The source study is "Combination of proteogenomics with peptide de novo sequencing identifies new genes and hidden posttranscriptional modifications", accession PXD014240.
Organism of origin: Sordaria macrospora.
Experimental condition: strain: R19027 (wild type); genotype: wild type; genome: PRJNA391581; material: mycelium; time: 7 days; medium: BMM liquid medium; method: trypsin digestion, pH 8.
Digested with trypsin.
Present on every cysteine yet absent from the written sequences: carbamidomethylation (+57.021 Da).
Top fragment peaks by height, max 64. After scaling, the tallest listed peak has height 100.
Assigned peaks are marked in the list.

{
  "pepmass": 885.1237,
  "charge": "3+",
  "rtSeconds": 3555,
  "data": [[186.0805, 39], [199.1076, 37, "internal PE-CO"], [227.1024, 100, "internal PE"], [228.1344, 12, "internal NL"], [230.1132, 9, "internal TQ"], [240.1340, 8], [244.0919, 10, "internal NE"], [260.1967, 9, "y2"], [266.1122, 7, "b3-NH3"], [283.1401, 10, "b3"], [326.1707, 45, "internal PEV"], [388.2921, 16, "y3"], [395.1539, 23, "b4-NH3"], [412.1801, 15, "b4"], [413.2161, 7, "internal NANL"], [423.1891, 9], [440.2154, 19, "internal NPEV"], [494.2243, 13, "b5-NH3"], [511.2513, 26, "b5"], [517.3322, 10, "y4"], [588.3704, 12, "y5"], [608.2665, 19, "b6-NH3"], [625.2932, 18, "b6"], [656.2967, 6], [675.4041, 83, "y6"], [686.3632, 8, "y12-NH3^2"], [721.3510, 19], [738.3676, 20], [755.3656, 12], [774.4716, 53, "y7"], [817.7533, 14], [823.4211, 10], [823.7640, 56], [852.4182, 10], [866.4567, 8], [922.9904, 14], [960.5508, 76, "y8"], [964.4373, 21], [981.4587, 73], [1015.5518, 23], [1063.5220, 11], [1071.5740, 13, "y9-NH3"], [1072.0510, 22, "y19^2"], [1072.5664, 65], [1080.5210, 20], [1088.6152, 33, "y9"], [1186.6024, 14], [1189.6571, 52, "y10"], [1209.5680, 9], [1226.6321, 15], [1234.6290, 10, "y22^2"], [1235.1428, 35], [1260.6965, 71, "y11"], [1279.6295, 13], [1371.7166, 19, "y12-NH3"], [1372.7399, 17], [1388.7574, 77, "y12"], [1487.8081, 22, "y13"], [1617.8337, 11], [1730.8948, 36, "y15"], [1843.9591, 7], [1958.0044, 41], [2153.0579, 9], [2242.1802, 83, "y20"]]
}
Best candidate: ANPEVNANLNEVQATQWVSAEKLK
Confidence: 99%
Runners-up: none in contention
Chemical formula: C115H185N33O39; Calculated mass: 2652.3507 Da; Protein: isopentenyl-diphosphate Delta-isomerase (SMACR_04800, A0A8S9A3L4); Observed mass: 2652.349 Da; Order not shown by the fragments: A1-N2, A7-L9, N10-E11, L23-K24